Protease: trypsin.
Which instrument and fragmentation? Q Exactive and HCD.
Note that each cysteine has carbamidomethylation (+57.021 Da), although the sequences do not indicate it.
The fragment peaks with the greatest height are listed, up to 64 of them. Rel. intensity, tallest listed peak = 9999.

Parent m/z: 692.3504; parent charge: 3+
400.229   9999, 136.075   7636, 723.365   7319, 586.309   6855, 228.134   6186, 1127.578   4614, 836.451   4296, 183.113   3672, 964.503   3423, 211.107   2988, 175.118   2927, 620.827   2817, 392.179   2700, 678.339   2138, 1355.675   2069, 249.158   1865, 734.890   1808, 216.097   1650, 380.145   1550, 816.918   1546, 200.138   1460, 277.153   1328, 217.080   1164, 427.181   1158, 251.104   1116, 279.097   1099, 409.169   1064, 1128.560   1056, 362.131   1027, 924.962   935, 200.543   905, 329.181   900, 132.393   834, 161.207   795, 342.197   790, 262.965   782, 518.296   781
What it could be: {"LNTDYLDLYQLHWPQR": "99%"}
Theoretical neutral mass: 2074.0272 Da
Precursor mass error: +1.0 ppm
Explained intensity: 87%
Backbone bonds with an ion: 12 of 15
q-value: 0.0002
Neutral mass: 2074.029 Da
Order not fixed by the main ion series: L1-N2, D4-Y5, P14-Q15
Fragment ions: 175.12 = y1, 400.23 = y3, 586.31 = y4, 723.37 = y5, 836.45 = y6, 964.50 = y7, 1127.58 = y8, 620.83 = y9^2, 1355.68 = y10, 678.34 = y10^2, 734.89 = y11^2, 228.13 = b2, 329.18 = b3, 211.11 = b2-NH3, 427.18 = b4-NH3, 200.14 = a2, 216.10 = int(NT), 217.08 = int(TD), 249.16 = int(YL-CO), 251.10 = int(DY-CO), 277.15 = int(YL), 279.10 = int(DY), 362.13 = int(TDY-H2O), 380.15 = int(TDY), 392.18 = int(DYL), 518.30 = int(LYQL), 136.08 = imm Y